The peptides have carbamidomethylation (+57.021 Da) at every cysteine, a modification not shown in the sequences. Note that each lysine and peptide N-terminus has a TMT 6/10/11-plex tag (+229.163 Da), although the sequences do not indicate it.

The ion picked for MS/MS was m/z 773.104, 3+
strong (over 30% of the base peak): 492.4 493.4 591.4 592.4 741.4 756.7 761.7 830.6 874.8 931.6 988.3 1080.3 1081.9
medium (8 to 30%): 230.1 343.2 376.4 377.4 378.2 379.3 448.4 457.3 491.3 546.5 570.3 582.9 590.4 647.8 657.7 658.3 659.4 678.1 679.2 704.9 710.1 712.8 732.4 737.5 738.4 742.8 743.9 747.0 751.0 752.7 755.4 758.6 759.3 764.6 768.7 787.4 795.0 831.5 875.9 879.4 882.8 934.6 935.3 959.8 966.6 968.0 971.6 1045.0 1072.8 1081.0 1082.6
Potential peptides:
#1 LGGIPDALPTVAAPRPVCQR 0.90
PTMs: only the fixed ones; Formula: C99[13C]4H174N29[15N]O28S; Cleavages seen: 8 of 19; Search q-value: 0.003; Organism: Homo sapiens; Observed mass: 2316.290 Da
Fragment annotation: y8²⁺ (492.4) | y14²⁺ (768.7) | y16²⁺ +PD (874.8) | y18²⁺ +GI (959.8) | y19²⁺ +G (988.3) | b1 +L (343.2) | b3 +GG (457.3) | b4 +I (570.3) | b8 (966.6) | b10²⁺ +PT (582.9)

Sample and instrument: Material from Homo sapiens was analysed. Sample details: fraction: 17. Protease: trypsin. Peptides were fragmented with CID and the spectra were recorded on Orbitrap Fusion Lumos. The fragment scans are low resolution (about ±0.5 m/z).